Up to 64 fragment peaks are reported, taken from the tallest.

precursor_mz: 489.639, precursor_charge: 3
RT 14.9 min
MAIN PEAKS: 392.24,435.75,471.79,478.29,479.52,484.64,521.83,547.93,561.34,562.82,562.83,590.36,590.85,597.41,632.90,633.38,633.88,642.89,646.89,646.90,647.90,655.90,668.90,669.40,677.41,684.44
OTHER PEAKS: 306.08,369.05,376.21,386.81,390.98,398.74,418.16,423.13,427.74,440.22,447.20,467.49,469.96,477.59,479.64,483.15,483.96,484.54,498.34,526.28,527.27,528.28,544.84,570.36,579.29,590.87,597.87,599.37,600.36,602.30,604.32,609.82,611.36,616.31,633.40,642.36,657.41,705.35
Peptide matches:
1) LAAQSRRSVPLLR: 98%
Modifications: none; Chemical formula: C63H115N23O17; Theoretical neutral mass: 1465.8841 Da; Intensity explained: 28%; Bonds covered: 6 of 12; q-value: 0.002; From protein: FAST kinase domain-containing protein 4 (Tbrg4, Q91YM4); Order not fixed by the main ion series: A2-R7, P10-L11
Peak annotations:
- b(7)++, 392.24
- b(8)++, 435.75
- prec-NH3+++, 483.96
- y(4), 498.34
- b(11)++, 590.36
- y(5), 597.41
- y(11)-NH3++, 633.38
- y(11)-NH3++ iso1, 633.88
- b(12)++, 646.89
- y(12)-NH3++, 668.90
- y(12)++, 677.41
- y(6), 684.44

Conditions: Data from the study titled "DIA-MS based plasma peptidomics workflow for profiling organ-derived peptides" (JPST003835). Sample source (organism): Mus musculus. Sample details: material: liver; extract: endogenous peptide extract. No protease step here; the peptides were measured undigested. The instrument used was timsTOF HT.